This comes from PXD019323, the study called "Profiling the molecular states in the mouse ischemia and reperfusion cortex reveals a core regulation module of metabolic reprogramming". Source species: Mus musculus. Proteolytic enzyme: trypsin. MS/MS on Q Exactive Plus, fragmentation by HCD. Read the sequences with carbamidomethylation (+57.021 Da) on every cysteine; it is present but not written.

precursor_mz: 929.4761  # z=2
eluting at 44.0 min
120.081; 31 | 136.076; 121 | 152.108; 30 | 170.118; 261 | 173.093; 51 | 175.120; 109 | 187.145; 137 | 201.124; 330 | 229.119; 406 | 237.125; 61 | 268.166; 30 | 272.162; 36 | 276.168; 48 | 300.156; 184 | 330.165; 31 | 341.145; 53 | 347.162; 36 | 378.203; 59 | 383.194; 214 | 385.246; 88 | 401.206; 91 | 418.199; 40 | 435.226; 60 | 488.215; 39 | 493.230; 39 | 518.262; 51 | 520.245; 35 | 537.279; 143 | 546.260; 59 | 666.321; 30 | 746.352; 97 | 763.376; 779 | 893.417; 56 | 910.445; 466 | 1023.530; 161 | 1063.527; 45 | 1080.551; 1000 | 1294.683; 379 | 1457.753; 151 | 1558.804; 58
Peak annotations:
175.120  y1 +R
276.168  y2 +T
537.279  y4 +NF
666.321  y5 +E
763.376  y6 +P
910.445  y7 +F
1023.530  y8 +L
1080.551  y9 +G
1294.683  y10 +K[+86.0368]
1457.753  y11 +Y
1558.804  y12 +T
229.119  b2 +DL
300.156  b3 +A
401.206  b4 +T
746.352  y6-NH3
893.417  y7-NH3
1063.527  y9-NH3
383.194  b4-H2O
546.260  b5-H2O
201.124  a2
272.162  a3
173.093  int. AT
341.145  int. PEN
378.203  int. YK[+86.0368]
385.246  int. K[+86.0368]GL
435.226  int. YK[+86.0368]G
488.215  int. FPEN
120.081  imm. F
136.076  imm. Y
Best candidate: DLATYK[+86.0368]GLFPENFTR
Estimated confidence: fairly confident, 90%
Alternatives: none close
Modifications: hydroxyisobutyrylation on K6 | Theoretical neutral mass: 1856.9309 Da | Precursor error: +3.6 ppm | Explained intensity: 88% | Backbone bonds with an ion: 12 of 14 | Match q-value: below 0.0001 | Measured neutral mass: 1856.938 Da